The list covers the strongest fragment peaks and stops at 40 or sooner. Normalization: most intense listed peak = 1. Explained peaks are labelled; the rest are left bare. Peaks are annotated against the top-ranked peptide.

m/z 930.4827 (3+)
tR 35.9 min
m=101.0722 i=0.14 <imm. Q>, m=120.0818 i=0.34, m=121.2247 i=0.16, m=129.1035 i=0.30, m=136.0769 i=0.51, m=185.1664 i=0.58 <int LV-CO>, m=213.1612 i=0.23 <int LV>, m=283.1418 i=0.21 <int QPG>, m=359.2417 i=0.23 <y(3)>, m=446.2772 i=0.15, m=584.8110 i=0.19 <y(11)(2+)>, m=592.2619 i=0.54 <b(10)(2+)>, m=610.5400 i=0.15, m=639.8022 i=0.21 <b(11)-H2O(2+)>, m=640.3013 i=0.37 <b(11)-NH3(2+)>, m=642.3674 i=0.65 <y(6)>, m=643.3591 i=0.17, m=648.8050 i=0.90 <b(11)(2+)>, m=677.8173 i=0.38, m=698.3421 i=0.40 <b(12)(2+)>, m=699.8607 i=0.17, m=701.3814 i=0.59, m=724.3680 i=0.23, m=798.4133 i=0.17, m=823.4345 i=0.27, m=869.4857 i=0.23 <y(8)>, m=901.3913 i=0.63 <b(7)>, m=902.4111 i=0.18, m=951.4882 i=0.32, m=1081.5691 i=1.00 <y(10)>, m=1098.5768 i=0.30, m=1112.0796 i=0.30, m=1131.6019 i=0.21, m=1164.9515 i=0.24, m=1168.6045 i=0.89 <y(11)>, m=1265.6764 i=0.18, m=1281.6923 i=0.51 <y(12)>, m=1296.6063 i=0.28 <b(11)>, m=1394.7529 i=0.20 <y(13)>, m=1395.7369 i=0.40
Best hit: EEWRGDQPGQLVLLSPDNLPADLAR
Match confidence: fairly confident
Lower-ranked matches: none found
PTMs: none
Chemical formula: C122H193N35O40
Precursor mass error: +4.3 ppm
Cleavages seen: 10 of 24
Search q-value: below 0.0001
Protein: M42 glutamyl aminopeptidase protein (DEACI_1929, A0A8S0Y2W0)
Measured neutral mass: 2788.426 Da
Order not shown by the fragments: E1-Q7, P8-Q10, P16-D17, N18-L19, P20-D22, L23-R25

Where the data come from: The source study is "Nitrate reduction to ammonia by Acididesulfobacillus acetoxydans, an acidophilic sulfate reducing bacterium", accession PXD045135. The sample under study is from Acididesulfobacillus acetoxydans. Sample conditions: strain: DSM 29876; material: cells; medium: anoxic basal medium with glycerol and yeast extract; time: mid-exponential phase; treatment: nitrate as electron acceptor (20 mM nitrate). Cleavage enzyme: trypsin. The instrument was Orbitrap Exploris 480, and the fragmentation method was HCD.